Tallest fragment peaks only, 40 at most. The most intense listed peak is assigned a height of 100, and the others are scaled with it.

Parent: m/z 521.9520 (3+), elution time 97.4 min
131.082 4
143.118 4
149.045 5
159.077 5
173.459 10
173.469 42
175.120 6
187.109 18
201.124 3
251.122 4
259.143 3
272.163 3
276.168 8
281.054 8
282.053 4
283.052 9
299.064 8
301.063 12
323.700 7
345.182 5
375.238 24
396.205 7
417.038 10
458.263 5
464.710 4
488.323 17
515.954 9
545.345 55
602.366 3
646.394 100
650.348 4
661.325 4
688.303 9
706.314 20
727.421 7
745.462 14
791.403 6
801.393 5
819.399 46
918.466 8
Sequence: SAK[Carboxymethyl]LSC[Carboxymethyl]LVTGLVTR
Confidence: moderate
Explained peaks:
* 131.082 = a2
* 159.077 = b2
* 175.120 = y1
* 201.124 = int LS
* 259.143 = y2-17
* 272.163 = int TGL
* 276.168 = y2
* 323.700 = y6(2+)
* 345.182 = b3
* 375.238 = y3
* 458.263 = b4
* 488.323 = y4
* 515.954 = p-18(3+)
* 545.345 = y5
* 646.394 = y6
* 688.303 = b6-18
* 706.314 = b6
* 745.462 = y7
* 791.403 = a7
* 801.393 = b7-18
* 819.399 = b7
* 918.466 = b8

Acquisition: The sample originates from Sus scrofa. Experimental condition: material: vocal fold; treatment: native (not decellularized). Digestion: trypsin. Instrument = Orbitrap Fusion.